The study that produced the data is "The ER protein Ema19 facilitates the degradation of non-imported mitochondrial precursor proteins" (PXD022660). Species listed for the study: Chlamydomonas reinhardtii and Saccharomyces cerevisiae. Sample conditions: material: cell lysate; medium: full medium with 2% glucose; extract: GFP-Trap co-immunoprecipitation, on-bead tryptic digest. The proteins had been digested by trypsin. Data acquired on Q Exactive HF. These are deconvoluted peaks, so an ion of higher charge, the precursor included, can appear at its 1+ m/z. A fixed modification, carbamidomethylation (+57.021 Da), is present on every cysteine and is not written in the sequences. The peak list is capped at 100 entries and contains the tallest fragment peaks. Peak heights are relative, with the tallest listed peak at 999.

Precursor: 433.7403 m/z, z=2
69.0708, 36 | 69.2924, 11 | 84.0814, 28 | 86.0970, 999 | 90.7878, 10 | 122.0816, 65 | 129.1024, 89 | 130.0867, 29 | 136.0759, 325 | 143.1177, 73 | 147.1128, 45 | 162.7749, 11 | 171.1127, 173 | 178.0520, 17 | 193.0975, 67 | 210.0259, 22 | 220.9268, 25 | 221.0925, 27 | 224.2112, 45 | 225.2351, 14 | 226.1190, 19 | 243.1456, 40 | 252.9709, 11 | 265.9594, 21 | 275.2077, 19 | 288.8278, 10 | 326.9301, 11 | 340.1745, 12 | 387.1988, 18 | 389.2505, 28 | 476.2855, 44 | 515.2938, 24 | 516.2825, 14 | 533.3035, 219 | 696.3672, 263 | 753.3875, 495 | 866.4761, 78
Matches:
1. IGYGSNKK 0.99
Theoretical neutral mass: 865.4658 Da | Protein: Large ribosomal subunit protein eL32 (RPL32, P38061) | Protein positions: 55-62 | Measured neutral mass: 865.466 Da
Assigned peaks: 84.0814 is immonium K-NH3 | 86.0970 is immonium L/I | 129.1024 is y1-H2O | 130.0867 is y1-NH3 | 136.0759 is immonium Y | 143.1177 is a2 | 147.1128 is y1 | 171.1127 is b2 | 193.0975 is internal GY-CO | 221.0925 is internal GY | 243.1456 is internal NK | 275.2077 is y2 | 340.1745 is y6-NH3++ | 387.1988 is internal GSNK | 389.2505 is y3 | 476.2855 is y4 | 515.2938 is y5-H2O | 516.2825 is y5-NH3 | 533.3035 is y5 | 696.3672 is y6 | 753.3875 is y7 | 866.4761 is prec